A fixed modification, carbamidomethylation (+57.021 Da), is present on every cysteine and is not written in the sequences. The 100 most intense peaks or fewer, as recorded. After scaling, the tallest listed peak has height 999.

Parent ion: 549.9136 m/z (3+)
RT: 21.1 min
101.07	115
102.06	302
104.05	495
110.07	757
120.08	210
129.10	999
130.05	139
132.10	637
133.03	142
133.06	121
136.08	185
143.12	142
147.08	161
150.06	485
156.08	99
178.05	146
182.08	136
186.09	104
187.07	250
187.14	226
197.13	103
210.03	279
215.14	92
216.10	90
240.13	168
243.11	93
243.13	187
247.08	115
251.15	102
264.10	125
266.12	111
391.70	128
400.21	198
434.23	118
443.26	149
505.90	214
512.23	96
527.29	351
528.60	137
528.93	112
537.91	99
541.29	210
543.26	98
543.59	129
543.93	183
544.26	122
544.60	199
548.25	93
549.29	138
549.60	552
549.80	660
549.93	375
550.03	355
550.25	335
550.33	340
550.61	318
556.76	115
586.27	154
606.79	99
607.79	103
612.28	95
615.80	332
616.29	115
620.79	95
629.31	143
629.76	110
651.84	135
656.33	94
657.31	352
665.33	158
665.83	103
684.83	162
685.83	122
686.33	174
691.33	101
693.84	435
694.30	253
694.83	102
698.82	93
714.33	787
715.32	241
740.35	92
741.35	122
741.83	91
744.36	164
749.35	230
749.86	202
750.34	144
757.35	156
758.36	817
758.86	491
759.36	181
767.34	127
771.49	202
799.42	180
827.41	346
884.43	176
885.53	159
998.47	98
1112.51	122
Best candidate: GNSRGGGAGLGNNQGSNM [near certain, 99%]
Calculated mass: 1646.7179 Da
Precursor error: +0.6 ppm
Share of listed intensity explained: 21%
Bond coverage: 10 of 17
Protein: TAR DNA-binding protein 43 (TARDBP, Q13148)
Position in protein: 290-307
Species: Homo sapiens
Cleavage: one end was not made by the enzyme
Order not shown by the fragments: G1-G7, G15-S16
Assigned peaks:
| m/z | ion |
|---|---|
| 714.33 | b9 |
| 104.05 | immonium M |
| 150.06 | y1 |
| 657.31 | b8 |
| 827.41 | b10 |
| 799.42 | a10 |
| 884.43 | b11 |
| 686.33 | a9 |
| 586.27 | b7 |
| 629.31 | a8 |
| 264.10 | y2 |
| 1112.51 | b13 |
| 247.08 | y2-NH3 |
| 556.76 | b13^2 |
| 101.07 | immonium Q |
| 186.09 | internal-GGA |
| 998.47 | b12 |
| 512.23 | b6-NH3 |
| 620.79 | b14^2 |
| 612.28 | b14-NH3^2 |
| 243.11 | internal-GGGA |
| 548.25 | b13-NH3^2 |

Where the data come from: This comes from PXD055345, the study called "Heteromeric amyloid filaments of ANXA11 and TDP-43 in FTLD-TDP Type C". Taxon: Homo sapiens. Protein cleavage by chymotrypsin. Instrument: Q Exactive Plus; fragmentation: HCD.